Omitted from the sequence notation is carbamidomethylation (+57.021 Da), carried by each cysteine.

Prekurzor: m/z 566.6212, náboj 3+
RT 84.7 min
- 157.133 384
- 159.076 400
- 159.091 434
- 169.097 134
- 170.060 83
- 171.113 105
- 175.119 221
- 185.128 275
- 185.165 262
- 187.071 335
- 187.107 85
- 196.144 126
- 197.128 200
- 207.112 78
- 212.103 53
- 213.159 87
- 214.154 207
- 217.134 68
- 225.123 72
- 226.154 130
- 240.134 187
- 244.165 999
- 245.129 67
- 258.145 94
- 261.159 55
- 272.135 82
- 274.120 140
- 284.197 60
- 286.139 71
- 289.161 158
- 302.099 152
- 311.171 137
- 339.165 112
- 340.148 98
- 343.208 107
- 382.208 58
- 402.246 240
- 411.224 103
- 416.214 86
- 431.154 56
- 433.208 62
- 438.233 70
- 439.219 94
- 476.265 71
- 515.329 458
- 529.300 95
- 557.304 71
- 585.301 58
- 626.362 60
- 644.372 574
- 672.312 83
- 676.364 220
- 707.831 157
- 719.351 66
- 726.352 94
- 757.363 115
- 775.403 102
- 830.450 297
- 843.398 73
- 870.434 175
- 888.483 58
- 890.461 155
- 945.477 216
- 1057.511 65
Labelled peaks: y7 (843.398), y12^2 (672.312), y13^2 +A (707.831), y14^2 +V (757.363), b2 +AL (185.128), b3 +V (284.197), y2-NH3 (258.145), a2 (157.133)
Peptide matches:
  ALVASDANIAQFEAQK with a sodium ion in place of a proton (+21.982 Da) (unlocalised) (possible)

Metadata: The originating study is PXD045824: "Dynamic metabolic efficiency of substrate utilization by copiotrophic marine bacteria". Species listed for the study: Alteromonas macleodii and Ruegeria pomeroyi DSS-3. Conditions of this sample: strain: DSS-3; material: cells; medium: glucose + acetate. Protein digestion was performed with trypsin. Instrument of acquisition: Orbitrap Fusion.